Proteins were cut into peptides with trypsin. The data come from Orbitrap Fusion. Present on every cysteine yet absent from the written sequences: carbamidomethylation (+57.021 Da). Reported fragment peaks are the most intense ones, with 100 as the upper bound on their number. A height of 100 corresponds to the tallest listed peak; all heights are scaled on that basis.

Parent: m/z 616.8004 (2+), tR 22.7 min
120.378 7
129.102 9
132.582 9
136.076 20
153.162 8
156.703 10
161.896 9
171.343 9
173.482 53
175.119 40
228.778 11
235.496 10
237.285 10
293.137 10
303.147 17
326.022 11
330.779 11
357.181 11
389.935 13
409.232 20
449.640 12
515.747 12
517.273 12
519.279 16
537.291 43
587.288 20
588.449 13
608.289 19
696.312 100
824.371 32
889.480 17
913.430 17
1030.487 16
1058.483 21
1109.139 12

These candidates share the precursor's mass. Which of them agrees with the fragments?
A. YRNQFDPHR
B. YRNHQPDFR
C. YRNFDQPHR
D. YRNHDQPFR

The answer is C.

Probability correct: 0.99
What each peak is:
136.076  imm. Y
175.119  y1+
303.147  b2-NH3+
409.232  y3+
519.279  y4-H2O+
537.291  y4+
608.289  precursor-NH3++
696.312  b5+
824.371  b6+
913.430  y7+
1030.487  a8+
1058.483  b8+